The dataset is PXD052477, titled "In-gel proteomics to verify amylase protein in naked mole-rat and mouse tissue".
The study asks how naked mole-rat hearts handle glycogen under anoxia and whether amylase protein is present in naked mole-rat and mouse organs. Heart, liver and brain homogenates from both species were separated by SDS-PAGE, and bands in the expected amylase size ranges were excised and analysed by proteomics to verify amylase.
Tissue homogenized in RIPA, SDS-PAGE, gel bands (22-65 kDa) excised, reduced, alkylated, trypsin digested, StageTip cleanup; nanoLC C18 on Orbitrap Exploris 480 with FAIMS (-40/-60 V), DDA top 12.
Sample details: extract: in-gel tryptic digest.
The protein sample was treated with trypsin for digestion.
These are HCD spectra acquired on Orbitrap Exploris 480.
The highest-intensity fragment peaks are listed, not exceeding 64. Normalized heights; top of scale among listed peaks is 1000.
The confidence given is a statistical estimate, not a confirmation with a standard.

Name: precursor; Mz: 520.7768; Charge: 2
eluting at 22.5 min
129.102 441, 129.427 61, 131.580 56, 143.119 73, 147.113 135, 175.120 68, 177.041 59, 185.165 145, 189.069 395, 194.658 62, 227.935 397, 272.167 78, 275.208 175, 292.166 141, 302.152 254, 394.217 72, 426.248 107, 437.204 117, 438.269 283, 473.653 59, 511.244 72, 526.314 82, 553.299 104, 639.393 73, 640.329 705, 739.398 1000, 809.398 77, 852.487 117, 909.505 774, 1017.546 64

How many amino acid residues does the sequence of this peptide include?
Its length is 9 residues.

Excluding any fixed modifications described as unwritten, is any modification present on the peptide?
No, none.

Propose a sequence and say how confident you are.
MGIVSDYKK, 0.99

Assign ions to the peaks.
129.10: y1-H2O, 147.11: y1, 189.07: b2, 275.21: y2, 292.17: int(YK), 302.15: b3, 438.27: y3, 553.30: y4, 640.33: y5, 739.40: y6, 852.49: y7, 909.51: y8

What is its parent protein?
Ubiquitin-like modifier-activating enzyme 5 (Uba5, Q8VE47, Mus musculus), residues 60 to 68.

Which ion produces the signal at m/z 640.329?
Ion: y5. m/z: 640.329. Corresponds to the last 5 residues (SDYKK), charge 1+.

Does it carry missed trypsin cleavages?
1; cleavage was missed after K8.

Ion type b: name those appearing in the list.
b2 and b3.